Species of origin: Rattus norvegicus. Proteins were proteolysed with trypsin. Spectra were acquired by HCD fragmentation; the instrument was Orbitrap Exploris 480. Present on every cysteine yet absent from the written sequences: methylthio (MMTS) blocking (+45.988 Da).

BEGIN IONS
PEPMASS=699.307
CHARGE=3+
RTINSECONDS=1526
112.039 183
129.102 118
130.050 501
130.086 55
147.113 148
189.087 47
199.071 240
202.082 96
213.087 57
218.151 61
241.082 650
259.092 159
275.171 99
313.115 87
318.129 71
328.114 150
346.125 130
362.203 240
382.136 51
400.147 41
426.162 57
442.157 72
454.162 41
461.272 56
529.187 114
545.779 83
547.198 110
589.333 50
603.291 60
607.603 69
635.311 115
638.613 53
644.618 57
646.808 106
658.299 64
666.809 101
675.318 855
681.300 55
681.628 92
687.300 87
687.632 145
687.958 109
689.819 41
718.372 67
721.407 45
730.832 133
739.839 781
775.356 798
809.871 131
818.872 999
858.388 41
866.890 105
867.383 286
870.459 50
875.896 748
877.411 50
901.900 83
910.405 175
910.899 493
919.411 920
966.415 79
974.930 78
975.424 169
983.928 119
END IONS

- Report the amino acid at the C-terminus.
  Lysine, i.e. K.

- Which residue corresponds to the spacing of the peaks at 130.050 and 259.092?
  The gap comes to 129.042. The residue that fits is glutamate (E), residue mass 129.043.

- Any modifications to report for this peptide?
  Yes, this peptide has acetylation on the N-terminus.

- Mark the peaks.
  y1 147.113 | y2 218.151 | y3 275.171 | y4 362.203 | y5 461.272 | y6 589.333 | y7 718.372 | y10++ 545.779 | y11++ 603.291 | y12++ 646.808 | y13++ 675.318 | y14++ 739.839 | y15++ 775.356 | y16++ 818.872 | y17++ 875.896 | y18++ 919.411 | y19++ 983.928 | b1 130.050 | b2 259.092 | b3 346.125 | b5 547.198 | y1-H2O 129.102 | y1-NH3 130.086 | y13-NH3++ 666.809 | y14-H2O++ 730.832 | y16-H2O++ 809.871 | y17-H2O++ 866.890 | y17-NH3++ 867.383 | y18-H2O++ 910.405 | y18-NH3++ 910.899 | y19-H2O++ 974.930 | y19-NH3++ 975.424 | b2-H2O 241.082 | b3-H2O 328.114 | b4-H2O 442.157 | b5-H2O 529.187 | a3 318.129 | internal SN 202.082

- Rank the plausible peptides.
  (ac)-SESNSAEGSDRSEEQVSGAK (confidence 99%)

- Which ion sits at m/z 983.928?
  At m/z 983.928 the ion is y19++, which denotes the last 19 residues (ESNSAEGSDRSEEQVSGAK), charge 2+.

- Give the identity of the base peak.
  m/z 818.872 is identified as y16++, representing the last 16 residues (SAEGSDRSEEQVSGAK), charge 2+.

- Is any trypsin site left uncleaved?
  Yes, 1; the enzyme did not cut after R11.

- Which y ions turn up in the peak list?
  y1, y2, y3, y4, y5, y6, y7, y10, y11, y12, y13, y14, y15, y16, y17, y18 and y19.